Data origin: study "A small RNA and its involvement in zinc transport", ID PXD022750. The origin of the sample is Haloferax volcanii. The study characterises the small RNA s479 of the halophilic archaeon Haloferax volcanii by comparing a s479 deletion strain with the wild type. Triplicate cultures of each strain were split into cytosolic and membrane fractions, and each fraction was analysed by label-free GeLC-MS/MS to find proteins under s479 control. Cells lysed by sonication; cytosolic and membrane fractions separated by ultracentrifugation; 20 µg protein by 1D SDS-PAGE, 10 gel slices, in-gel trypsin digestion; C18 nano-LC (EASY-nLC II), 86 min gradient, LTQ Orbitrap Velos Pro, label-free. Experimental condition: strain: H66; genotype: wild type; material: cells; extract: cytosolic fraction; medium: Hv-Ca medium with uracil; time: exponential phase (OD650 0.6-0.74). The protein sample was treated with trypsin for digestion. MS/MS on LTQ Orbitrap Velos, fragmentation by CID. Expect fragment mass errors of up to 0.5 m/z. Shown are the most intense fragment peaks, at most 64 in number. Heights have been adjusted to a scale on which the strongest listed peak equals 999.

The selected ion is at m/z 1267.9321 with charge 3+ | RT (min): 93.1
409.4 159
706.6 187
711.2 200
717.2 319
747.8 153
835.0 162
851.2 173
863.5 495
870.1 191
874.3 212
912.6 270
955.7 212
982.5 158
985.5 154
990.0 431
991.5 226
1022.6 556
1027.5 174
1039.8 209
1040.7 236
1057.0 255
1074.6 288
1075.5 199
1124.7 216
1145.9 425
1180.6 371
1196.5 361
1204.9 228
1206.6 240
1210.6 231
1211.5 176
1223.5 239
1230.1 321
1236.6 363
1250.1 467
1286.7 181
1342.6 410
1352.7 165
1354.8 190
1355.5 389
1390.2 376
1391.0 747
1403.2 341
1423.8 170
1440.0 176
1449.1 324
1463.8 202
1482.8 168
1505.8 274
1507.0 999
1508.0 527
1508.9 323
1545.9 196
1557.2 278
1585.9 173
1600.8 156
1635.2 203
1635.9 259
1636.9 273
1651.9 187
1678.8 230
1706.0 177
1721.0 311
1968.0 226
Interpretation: DVFGDVEAFLDSEEVSDLIGSELELAFADSPSDVGK 90%
Molecular formula: C167H253N37O64 | Calculated monoisotopic mass: 3800.7680 Da | Precursor error: +1.7 ppm | Explained intensity: 19% | Cleavages seen: 7 of 35 | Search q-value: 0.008 | Organism: Haloferax volcanii | Observed mass: 3800.774 Da | Residues the ladder does not order: D1-F3, G4-D5, V6-L18, I19-E24, L25-A26, F27-D29, P31-K36
Fragment assignments:
1022.6 → y10
1206.6 → y12
1635.2 → y31²⁺
1721.0 → y33²⁺
1968.0 → b18
1391.0 → b26²⁺
1557.2 → b29²⁺
1600.8 → b30²⁺
1180.6 → a11 or y23-H2O²⁺
1355.5 → y26²⁺ or b25²⁺